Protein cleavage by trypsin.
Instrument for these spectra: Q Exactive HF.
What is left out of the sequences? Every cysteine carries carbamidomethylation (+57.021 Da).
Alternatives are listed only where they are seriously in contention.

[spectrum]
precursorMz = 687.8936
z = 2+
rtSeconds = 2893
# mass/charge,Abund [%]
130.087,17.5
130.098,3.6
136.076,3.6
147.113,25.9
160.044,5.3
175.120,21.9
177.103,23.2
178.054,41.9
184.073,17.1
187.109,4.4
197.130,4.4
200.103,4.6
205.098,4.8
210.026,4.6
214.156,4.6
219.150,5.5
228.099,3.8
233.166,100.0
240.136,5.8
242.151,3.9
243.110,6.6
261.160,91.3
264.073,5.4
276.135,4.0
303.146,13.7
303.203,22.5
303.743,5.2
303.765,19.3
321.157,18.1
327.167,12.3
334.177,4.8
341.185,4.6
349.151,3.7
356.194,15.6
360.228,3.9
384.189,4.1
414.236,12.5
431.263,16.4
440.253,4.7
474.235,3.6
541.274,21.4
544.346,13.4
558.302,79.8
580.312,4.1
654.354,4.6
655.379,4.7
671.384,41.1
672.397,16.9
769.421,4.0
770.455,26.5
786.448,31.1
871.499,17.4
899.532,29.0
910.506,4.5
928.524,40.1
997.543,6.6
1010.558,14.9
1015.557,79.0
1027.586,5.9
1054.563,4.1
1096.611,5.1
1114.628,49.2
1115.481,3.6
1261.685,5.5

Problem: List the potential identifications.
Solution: IFVSGTVLPSAQR (confidence 99%)

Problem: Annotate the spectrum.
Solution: 175.120 = y1; 187.109 = VS internal; 200.103 = AQ internal; 233.166 = a2; 261.160 = b2; 334.177 = FVS internal; 360.228 = b3; 384.189 = PSAQ internal; 541.274 = y5-NH3; 558.302 = y5; 654.354 = y6-NH3; 671.384 = y6; 770.455 = y7; 871.499 = y8; 910.506 = y9-H2O; 928.524 = y9; 997.543 = y10-H2O; 1015.557 = y10; 1096.611 = y11-H2O; 1114.628 = y11; 1261.685 = y12
Further peaks fit a co-eluting peptide: GSGFQLNQLQGVK (2+, m/z 688.37): 147.113 = y1; 303.203 = y3; 349.151 = b4; 431.263 = y4; 544.346 = y5; 786.448 = y7; 899.532 = y8; 1027.586 = y9